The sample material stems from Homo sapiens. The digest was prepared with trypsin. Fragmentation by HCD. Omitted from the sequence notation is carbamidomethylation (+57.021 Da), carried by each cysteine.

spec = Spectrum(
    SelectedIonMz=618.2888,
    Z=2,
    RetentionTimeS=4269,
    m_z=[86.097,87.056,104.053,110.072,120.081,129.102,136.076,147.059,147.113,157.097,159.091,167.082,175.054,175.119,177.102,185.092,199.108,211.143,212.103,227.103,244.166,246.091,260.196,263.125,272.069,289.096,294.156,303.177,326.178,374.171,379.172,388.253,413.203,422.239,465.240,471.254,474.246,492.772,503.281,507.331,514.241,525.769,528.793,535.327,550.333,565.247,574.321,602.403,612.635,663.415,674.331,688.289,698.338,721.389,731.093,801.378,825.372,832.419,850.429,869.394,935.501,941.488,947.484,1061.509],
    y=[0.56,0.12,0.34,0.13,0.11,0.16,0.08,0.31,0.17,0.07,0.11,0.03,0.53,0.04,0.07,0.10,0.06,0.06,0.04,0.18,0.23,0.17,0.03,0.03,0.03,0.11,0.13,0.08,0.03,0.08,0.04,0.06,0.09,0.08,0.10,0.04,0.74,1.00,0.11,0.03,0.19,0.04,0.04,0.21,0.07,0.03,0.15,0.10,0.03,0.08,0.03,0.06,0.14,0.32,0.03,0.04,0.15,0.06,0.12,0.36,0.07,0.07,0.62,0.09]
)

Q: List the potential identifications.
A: (carb)-MNPEFADQIK
Conf.: 0.99

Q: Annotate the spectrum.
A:
147.113,y1 +K
260.196,y2 +I
388.253,y3 +Q
503.281,y4 +D
574.321,y5 +A
721.389,y6 +F
850.429,y7 +E
947.484,y8 +P
474.246,y8++
175.054,b1 +(carb)-M
289.096,b2 +N
129.102,y1-H2O
832.419,y7-H2O
465.240,y8-H2O++
272.069,b2-NH3
147.059,a1
199.108,int. PE-CO
212.103,int. NP
227.103,int. PE
374.171,int. PEF
688.289,int. PEFADQ
86.097,imm L/I
87.056,imm N
104.053,imm M
120.081,imm F

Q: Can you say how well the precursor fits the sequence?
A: theoretical_mz=618.2899; error=-1.8 ppm.

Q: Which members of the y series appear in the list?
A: y1, y2, y3, y4, y5, y6, y7 and y8.

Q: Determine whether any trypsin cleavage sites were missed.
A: No missed cleavages.